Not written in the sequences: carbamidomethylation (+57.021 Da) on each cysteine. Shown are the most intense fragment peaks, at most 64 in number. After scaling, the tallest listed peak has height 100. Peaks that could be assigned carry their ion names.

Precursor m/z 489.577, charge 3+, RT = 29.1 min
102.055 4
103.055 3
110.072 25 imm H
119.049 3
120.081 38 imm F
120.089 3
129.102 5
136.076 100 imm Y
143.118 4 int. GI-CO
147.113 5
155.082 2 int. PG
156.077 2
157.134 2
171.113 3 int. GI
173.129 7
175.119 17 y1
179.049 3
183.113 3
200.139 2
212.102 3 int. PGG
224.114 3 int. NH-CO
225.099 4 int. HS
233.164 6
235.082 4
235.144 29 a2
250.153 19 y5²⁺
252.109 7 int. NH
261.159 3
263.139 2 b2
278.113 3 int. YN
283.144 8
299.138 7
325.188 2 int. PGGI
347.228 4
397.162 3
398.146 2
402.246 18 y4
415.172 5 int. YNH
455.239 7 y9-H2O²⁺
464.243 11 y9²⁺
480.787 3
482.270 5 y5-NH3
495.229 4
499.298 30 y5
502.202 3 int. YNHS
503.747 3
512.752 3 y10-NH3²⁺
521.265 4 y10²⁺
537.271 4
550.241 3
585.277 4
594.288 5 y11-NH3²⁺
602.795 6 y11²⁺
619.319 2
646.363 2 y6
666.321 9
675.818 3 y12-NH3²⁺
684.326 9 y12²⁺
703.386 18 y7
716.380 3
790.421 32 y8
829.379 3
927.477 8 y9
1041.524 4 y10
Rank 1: VYYNHSGFPGGIR
Confidence: 0.99
Formula: C68H95N19O18 | Monoisotopic mass: 1465.7102 Da | Bond coverage: 10 of 12 | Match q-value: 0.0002 | Stretches of unproven order: G10-I12

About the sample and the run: Enzymatic digestion was performed using trypsin. The fragmentation method was HCD, and the measurements were made on Q Exactive HF.